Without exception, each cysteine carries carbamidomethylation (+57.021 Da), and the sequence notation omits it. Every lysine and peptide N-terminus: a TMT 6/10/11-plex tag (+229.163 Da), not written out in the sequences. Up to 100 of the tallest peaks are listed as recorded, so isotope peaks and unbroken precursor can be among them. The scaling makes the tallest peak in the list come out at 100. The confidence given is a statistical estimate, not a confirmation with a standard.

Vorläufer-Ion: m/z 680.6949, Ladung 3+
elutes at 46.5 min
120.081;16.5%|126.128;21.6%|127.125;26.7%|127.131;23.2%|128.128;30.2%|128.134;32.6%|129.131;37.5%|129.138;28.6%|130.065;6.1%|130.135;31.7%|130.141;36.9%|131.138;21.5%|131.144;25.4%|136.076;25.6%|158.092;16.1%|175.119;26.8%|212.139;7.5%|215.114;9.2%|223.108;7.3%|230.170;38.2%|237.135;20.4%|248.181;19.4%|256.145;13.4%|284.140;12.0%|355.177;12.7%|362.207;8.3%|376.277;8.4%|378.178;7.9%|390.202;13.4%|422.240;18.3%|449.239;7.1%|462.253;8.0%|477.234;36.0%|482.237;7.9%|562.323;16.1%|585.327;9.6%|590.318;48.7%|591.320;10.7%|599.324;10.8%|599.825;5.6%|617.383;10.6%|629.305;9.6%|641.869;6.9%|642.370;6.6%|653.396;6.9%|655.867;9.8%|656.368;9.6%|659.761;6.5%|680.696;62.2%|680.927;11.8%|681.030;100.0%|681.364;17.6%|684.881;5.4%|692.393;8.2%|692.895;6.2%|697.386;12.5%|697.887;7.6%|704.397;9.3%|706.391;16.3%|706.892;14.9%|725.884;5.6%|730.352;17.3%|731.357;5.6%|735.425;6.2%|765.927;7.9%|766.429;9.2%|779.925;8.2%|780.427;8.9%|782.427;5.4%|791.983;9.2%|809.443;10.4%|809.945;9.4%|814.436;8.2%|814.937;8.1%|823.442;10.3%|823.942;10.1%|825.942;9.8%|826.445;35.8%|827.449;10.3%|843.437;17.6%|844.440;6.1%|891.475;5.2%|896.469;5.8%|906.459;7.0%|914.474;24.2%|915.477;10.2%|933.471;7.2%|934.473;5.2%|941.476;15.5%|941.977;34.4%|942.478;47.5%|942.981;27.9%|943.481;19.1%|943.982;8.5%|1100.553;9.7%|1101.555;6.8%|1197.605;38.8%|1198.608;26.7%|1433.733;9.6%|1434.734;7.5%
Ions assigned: Imm-F (120.081), tag reporter (126.128), tag reporter (127.125), tag reporter (127.131), tag reporter (128.128), tag reporter (128.134), tag reporter (129.131), tag reporter (129.138), tag reporter (130.135), tag reporter (130.141), tag reporter (131.138), tag reporter (131.144), Imm-Y (136.076), y1-NH3 (158.092), y1 (175.119), y2-NH3 (215.114), intact tag (230.170), internal PW-CO (256.145), internal PW (284.140), internal PWA (355.177), a1 (362.207), y3-NH3 (378.178), b1 (390.202), b5^2+ (422.240), a2 (449.239), b6-NH3^2+ (462.253), b2 (477.234), y4 (482.237), a3 (562.323), b3 (590.318), b3 M+1 (591.320), b8^2+ (599.324), b8^2+ M+1 (599.825), y5 (629.305), b9^2+ (655.867), b9^2+ M+1 (656.368), prec^3+ (680.696), prec^3+ M+1 (681.030), prec^3+ M+2 (681.364), b10-H2O^2+ (697.386), b10-H2O^2+ M+1 (697.887), b10^2+ (706.391), b10^2+ M+1 (706.892), y12^2+ (725.884), y6 (730.352), y6 M+1 (731.357), b11^2+ (779.925), b11^2+ M+1 (780.427), y13^2+ (782.427), b12-H2O^2+ (814.436), b12-H2O^2+ M+1 (814.937), b12^2+ (823.442), b12^2+ M+1 (823.942), y14^2+ (825.942), b5-NH3 (826.445), b5-NH3 M+1 (827.449), y7 (843.437), y7 M+1 (844.440), y8-H2O (896.469), y8 (914.474), y8 M+1 (915.477), y9 (1100.553), y9 M+1 (1101.555), y10 (1197.605), y10 M+1 (1198.608), y12-NH3 (1433.733), y12-NH3 M+1 (1434.734)
Best candidate: CSLPRPWALTFSYGR
Assignment confidence: 99%
Other possibilities: nothing close
Modified residues: only the fixed ones
Molecular formula: C91[13C]4H143N24[15N]O23S
Calculated monoisotopic mass: 2039.0614 Da
Mass error: +0.7 ppm
Matched intensity: 76%
Backbone bonds with an ion: 12 of 14
From protein: Fructose-bisphosphate aldolase C (Aldoc, P09117)
Organism: Rattus norvegicus

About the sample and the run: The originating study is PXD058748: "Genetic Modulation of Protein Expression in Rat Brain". Sample origin: Rattus norvegicus. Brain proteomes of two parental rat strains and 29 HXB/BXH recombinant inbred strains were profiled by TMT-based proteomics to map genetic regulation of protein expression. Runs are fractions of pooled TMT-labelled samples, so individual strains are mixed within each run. Sample details: material: whole brain. Protease used: trypsin. Mass spectrometer Orbitrap Fusion, fragmentation HCD.